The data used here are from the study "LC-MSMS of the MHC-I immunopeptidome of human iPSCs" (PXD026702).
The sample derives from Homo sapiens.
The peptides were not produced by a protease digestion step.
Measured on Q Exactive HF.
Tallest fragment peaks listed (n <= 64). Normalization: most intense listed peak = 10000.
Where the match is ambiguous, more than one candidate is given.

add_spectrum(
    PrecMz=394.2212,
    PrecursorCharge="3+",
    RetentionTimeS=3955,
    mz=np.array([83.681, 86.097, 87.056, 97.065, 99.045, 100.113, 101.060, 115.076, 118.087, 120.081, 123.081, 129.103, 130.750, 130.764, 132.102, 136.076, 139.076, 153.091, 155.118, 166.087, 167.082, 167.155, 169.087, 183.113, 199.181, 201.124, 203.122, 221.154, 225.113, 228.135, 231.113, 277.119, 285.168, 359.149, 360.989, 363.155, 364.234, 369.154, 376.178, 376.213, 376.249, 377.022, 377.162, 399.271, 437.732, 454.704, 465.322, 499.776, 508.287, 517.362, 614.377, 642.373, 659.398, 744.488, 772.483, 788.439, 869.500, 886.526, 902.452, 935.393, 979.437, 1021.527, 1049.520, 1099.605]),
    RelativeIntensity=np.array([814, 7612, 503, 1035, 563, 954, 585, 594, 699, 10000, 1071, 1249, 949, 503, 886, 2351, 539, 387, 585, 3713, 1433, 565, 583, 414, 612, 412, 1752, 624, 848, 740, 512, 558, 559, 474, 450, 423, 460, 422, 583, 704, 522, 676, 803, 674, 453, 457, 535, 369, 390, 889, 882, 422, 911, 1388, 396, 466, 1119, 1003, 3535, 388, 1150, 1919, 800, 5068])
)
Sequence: RKFINLNEF
Reliability: 0.98
Lower-ranked matches: n/a
Mods: none | Calculated monoisotopic mass: 1179.6400 Da | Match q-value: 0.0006 | Protein match: Mediator of RNA polymerase II transcription subunit 24 (MED24, O75448) | Taxon: Homo sapiens | Residues the ladder does not order: R1-N5
Fragment assignments: imm(F) at 120.08, imm(L/I) at 86.10, y1 at 166.09, a6 at 744.49, b7-NH3 at 869.50, b7 at 886.53, b5 at 659.40, y2-H2O at 277.12, imm(N) at 87.06, b5-NH3 at 642.37, b6 at 772.48, b8++ at 508.29, b8-NH3++ at 499.78